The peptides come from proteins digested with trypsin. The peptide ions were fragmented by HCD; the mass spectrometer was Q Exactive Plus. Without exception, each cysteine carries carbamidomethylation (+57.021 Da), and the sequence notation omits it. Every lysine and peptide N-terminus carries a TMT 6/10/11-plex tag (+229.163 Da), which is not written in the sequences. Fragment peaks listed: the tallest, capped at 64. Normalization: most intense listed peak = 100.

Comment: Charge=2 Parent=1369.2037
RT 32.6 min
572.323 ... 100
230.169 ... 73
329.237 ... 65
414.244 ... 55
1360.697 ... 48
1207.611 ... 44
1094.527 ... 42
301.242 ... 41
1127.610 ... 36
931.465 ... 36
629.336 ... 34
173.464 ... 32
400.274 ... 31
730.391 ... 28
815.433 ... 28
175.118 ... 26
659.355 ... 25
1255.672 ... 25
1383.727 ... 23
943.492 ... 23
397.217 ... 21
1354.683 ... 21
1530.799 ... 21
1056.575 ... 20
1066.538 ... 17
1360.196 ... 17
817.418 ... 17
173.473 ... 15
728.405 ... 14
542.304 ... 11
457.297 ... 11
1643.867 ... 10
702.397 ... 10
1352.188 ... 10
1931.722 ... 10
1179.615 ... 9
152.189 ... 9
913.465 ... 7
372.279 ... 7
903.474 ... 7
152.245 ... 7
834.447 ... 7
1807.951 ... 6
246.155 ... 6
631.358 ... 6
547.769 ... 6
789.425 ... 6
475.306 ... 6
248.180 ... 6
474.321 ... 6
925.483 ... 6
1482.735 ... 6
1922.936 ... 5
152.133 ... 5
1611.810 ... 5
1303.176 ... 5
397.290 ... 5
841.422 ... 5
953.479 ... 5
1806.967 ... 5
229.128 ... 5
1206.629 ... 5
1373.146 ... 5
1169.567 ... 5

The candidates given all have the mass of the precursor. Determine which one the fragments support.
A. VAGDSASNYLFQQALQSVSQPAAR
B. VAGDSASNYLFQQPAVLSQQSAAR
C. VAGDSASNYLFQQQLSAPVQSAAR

The answer is A. Matched b and y ions per candidate: 27 for A, 21 for B and 23 for C.

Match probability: 0.99
Fragment ions:
175.118	y1
229.128	y2-NH3
230.169	tag ion
246.155	y2
301.242	a1
329.237	b1
372.279	a2
397.217	y4-NH3
400.274	b2
414.244	y4
457.297	b3
542.304	y5
572.323	b4
629.336	y6
631.358	a5
659.355	b5
702.397	a6
728.405	y7
730.391	b6
789.425	a7
815.433	y8
817.418	b7
903.474	a8
925.483	y9-H2O
931.465	b8
943.492	y9
1056.575	y10
1066.538	a9
1094.527	b9
1127.610	y11
1169.567	y22^2
1179.615	a10
1207.611	b10
1255.672	y12
1354.683	b11
1360.196	precursor-H2O^2
1360.697	precursor-NH3^2
1383.727	y13
1482.735	b12
1530.799	y14
1643.867	y15